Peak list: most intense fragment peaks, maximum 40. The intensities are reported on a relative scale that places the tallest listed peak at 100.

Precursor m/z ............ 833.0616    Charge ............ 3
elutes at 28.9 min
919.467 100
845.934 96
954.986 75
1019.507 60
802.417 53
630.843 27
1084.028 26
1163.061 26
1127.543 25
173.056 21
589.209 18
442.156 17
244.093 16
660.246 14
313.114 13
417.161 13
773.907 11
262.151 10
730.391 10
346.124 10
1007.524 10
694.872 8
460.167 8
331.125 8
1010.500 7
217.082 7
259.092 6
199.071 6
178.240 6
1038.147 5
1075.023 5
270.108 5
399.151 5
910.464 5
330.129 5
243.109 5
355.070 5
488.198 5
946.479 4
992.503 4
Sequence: [Carbamyl]-EASEEAFSGSAQPRPPSVVHESR, fairly confident
Modified residues: carbamylation on the N-terminus
Molecular formula: C104H161N33O39
Calculated monoisotopic mass: 2496.1629 Da
Precursor error: +0.0 ppm
Intensity explained: 95%
Cleavages seen: 15 of 22
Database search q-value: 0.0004
Protein's organism: Homo sapiens
Neutral mass: 2496.163 Da
Residues the ladder does not order: P13-R14, P16-E21, S22-R23
Annotation: 173.056 -> b1; 199.071 -> int(SE-H2O); 217.082 -> int(SE); 244.093 -> b2; 259.092 -> int(EE); 262.151 -> y2; 313.114 -> b3-H2O; 330.129 -> int(EEA); 331.125 -> b3; 346.124 -> int(SEE); 417.161 -> int(ASEE); 442.156 -> b4-H2O; 460.167 -> b4; 589.209 -> b5; 630.843 -> y11++; 660.246 -> b6; 694.872 -> y12++; 730.391 -> y13++; 773.907 -> y14++; 802.417 -> y15++; 845.934 -> y16++; 910.464 -> y8; 919.467 -> y17++; 946.479 -> y18-NH3++; 954.986 -> y18++; 1007.524 -> y9; 1010.500 -> y19-H2O++; 1019.507 -> y19++; 1075.023 -> y20-H2O++; 1084.028 -> y20++; 1127.543 -> y21++; 1163.061 -> y22++

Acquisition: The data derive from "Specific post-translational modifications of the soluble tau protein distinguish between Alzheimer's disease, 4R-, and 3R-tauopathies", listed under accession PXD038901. The origin of the sample is Homo sapiens. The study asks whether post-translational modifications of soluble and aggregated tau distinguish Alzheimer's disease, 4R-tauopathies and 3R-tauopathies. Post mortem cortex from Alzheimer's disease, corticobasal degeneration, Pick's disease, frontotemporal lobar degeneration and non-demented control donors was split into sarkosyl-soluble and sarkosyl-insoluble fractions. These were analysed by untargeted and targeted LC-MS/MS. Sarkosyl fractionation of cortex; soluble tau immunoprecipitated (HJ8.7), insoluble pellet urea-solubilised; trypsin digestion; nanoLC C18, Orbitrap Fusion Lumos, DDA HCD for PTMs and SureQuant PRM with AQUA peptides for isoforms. Proteolysis was carried out with trypsin. Which instrument and fragmentation? Orbitrap Fusion Lumos and HCD.